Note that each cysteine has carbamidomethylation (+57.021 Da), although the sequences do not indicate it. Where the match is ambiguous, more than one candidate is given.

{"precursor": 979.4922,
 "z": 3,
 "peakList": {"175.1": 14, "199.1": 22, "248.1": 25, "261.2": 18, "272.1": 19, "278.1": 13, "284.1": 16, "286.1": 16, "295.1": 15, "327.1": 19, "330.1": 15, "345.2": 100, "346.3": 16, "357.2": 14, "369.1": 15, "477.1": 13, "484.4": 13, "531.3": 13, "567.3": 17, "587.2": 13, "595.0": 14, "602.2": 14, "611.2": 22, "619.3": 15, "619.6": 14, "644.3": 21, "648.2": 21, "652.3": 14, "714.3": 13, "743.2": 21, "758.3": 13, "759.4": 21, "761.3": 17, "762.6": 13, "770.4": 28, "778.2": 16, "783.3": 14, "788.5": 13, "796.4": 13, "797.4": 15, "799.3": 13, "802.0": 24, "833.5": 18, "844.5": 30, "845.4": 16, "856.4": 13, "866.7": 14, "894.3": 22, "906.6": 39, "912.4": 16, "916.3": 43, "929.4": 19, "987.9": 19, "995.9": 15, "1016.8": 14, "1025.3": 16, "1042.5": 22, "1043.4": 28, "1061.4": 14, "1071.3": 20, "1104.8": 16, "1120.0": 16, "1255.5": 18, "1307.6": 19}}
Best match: EEQKEVWIINPTVFEM[Oxidation]STDSLVPTK
Posterior probability: 0.90
Formula: C131H206N30O44S
Explained intensity: 23%
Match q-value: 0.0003
Species: Trichodesmium erythraeum
Assignments:
y2	248.1
y3	345.2
y6	644.3
y7	759.4
b6	743.2
b7	929.4
b8	1042.5
y3-H2O	327.1
b3-H2O	369.1
b7-NH3	912.4

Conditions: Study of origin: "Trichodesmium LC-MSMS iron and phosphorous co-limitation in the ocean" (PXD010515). The biological material was derived from Trichodesmium erythraeum IMS101. Experimental condition: strain: IMS101. enzyme=trypsin. Acquisition was done on Orbitrap Fusion. Fragment m/z values are accurate only to about 0.5.